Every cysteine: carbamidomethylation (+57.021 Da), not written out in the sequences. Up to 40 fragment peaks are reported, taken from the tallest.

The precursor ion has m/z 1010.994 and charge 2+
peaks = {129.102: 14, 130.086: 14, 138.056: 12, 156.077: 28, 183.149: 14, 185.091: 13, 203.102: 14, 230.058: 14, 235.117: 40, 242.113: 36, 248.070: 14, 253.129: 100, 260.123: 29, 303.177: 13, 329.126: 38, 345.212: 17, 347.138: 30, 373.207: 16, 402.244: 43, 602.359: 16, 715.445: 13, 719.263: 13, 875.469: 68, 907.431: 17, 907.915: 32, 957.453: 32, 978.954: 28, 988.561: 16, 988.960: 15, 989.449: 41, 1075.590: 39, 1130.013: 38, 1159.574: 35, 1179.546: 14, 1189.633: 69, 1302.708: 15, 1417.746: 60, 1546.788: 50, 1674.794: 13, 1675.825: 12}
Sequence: CSVQEDINSLCLTVVQR
Match confidence: high
Modified residues: only the fixed ones
Theoretical neutral mass: 2019.9718 Da
Matched intensity: 45%
Bond coverage: 13 of 16
Protein's organism: Homo sapiens
Observed mass: 2019.973 Da
Residues whose order the peaks leave open: C1-S2, T13-V14, Q16-R17
Fragment matches: b(2)-H2O at 230.058; b(2) at 248.070; y(2) at 303.177; b(3)-H2O at 329.126; b(3) at 347.138; y(3) at 402.244; y(5) at 602.359; y(6) at 715.445; b(6) at 719.263; y(7) at 875.469; y(8) at 988.561; y(9) at 1075.590; y(10) at 1189.633; y(11) at 1302.708; y(12) at 1417.746; y(13) at 1546.788

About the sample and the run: The specimen is from Homo sapiens. Experimental condition: fraction: 06. Fragmentation method: HCD.